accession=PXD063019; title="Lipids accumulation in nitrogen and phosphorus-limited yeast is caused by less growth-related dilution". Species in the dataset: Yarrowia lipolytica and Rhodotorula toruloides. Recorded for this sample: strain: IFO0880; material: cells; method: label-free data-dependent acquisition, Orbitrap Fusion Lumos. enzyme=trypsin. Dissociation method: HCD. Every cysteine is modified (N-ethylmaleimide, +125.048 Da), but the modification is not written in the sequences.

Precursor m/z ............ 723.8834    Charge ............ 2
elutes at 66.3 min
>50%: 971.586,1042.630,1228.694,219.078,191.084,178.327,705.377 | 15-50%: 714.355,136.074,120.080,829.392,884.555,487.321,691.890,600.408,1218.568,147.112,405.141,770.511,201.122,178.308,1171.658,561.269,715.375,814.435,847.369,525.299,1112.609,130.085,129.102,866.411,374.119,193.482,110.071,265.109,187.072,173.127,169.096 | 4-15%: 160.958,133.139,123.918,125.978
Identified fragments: 147.112: y1 +K, 487.321: y5, 600.408: y6 +I, 770.511: y8 +GL, 884.555: y9 +N, 971.586: y10 +S, 1042.630: y11 +A, 1171.658: y12 +E, 1228.694: y13 +G, 219.078: b2 +M(ox)A, 405.141: b4 +GE, 847.369: b9, 129.102: y1-H2O, 130.085: y1-NH3, 191.084: a2, 715.375: precursor-NH3^2, 187.072: int GE
Assignment: M(ox)AGEASNGLIGALVK - 99%
Modified residues: oxidation on M1; Formula: C61H107N17O21S; Calculated mass: 1445.7548 Da; Mass error: -1.8 ppm; Matched intensity: 53%; Observed mass: 1445.752 Da; Order not fixed by the main ion series: M1-A2, G8-L9, G11-V14